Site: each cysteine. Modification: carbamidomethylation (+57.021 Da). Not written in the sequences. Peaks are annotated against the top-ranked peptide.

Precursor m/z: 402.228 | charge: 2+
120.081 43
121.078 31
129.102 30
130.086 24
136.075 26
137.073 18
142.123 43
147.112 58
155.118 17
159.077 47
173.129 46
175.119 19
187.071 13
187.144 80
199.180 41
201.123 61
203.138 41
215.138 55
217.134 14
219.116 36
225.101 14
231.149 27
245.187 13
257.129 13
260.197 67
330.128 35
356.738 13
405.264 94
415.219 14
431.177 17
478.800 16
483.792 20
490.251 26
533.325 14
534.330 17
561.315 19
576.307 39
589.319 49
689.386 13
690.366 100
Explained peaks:
* 147.11 = y1 +K
* 260.20 = y2 +I
* 490.25 = y4 +DD
* 589.32 = y5 +V
* 690.37 = y6 +T
* 215.14 = b2 +IT
* 129.10 = y1-18
* 130.09 = y1-17
* 187.14 = a2
* 330.13 = VDD internal
* 431.18 = TVDD internal
First choice: ITVDDIK (confidence 0.50); LTVDDLK (confidence 0.50)
Leucine and isoleucine cannot be told apart here.

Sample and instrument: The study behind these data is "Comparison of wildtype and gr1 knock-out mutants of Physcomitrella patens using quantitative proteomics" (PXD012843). The sample was taken from Physcomitrium patens. Experimental condition: material: protonema; treatment: low light; mixed genotypes: wild type background (plastid roGFP2 sensor line) and gr1 knockout. Protease for the digest: trypsin. MS instrument: Q Exactive | fragmentation: HCD.